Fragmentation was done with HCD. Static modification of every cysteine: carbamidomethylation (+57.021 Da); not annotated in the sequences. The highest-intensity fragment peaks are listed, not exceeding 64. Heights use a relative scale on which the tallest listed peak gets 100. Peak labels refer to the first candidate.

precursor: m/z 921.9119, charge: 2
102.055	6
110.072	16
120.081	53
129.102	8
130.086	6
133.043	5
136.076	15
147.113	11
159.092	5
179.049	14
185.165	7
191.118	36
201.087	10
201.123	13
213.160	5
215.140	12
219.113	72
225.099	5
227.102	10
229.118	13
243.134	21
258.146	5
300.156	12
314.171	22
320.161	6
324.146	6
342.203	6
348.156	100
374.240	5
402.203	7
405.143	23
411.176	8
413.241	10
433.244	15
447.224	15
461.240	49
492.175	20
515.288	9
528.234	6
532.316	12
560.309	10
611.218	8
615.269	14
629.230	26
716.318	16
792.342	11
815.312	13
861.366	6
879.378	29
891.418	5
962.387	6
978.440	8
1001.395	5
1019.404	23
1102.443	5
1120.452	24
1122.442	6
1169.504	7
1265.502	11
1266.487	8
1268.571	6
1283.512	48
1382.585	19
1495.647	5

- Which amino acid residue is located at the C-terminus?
  C, cysteine.

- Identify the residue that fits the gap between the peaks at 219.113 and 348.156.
  That is a gap of 129.043, so it matches glutamate (E) (residue mass 129.043).

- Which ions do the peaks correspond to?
  179.05: y1
405.14: y3
492.18: y4
629.23: y5
815.31: y6
962.39: y7
1019.40: y8
1120.45: y9
1283.51: y10
1382.59: y11
219.11: b2
348.16: b3
461.24: b4
560.31: b5
1001.40: y8-H2O
1102.44: y9-H2O
1265.50: y10-H2O
191.12: a2
320.16: a3
433.24: a4
532.32: a5
185.17: int LV-CO
201.09: int AE
213.16: int LV
215.14: int EL-CO
225.10: int HS
227.10: int PE
243.13: int EL
314.17: int AEL
324.15: int WH
342.20: int ELV
411.18: int WHS
413.24: int AELV
528.23: int GFWH
102.06: imm E
110.07: imm H
120.08: imm F
133.04: imm C(cam)
136.08: imm Y
159.09: imm W

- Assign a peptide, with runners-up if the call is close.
  #1 FAELVYTGFWHSPEC, probability 99%

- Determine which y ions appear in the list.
  y1, y3, y4, y5, y6, y7, y8, y9, y10 and y11.

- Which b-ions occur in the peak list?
  b2, b3, b4 and b5.